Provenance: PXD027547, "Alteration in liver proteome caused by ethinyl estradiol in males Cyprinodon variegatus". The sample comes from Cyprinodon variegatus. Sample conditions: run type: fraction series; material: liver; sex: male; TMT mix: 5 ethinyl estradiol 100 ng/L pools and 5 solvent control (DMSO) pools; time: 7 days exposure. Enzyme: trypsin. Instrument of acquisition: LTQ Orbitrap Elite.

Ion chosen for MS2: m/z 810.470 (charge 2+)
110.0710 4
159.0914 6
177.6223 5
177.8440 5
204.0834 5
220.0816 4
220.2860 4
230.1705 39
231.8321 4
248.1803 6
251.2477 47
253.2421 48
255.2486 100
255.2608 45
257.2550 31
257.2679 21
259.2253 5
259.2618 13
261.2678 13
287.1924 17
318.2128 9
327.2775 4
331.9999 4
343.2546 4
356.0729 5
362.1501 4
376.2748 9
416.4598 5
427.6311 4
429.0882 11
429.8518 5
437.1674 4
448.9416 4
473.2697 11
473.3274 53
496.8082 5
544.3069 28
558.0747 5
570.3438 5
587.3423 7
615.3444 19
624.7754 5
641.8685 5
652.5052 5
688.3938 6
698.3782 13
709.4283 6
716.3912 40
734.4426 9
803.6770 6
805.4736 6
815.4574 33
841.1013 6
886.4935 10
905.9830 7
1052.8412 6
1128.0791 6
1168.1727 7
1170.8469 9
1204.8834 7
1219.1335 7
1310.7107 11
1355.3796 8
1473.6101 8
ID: [TMT6plex]-GWAATVAFNPK[TMT6plex], 99%
PTMs: a TMT 6/10/11-plex tag on the N-terminus and a TMT 6/10/11-plex tag on K11; Monoisotopic mass: 1618.9237 Da; Explained intensity: 36%; Cleavages seen: 9 of 10; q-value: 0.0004; Protein: Phosphoribosylformylglycinamidine synthase (A0A3Q2CY86); Protein's organism: Cyprinodon variegatus; Measured neutral mass: 1618.925 Da
Peaks accounted for: 376.2748 [y1 +K[TMT6plex]] | 473.3274 [y2 +P] | 734.4426 [y4 +FN] | 805.4736 [y5 +A] | 287.1924 [b1 +[TMT6plex]-G] | 473.2697 [b2 +W] | 544.3069 [b3 +A] | 615.3444 [b4 +A] | 716.3912 [b5 +T] | 815.4574 [b6 +V] | 886.4935 [b7 +A] | 570.3438 [y3-NH3] | 698.3782 [b5-H2O] | 688.3938 [a5] | 159.0914 [W immonium] | 230.1705 [tag ion]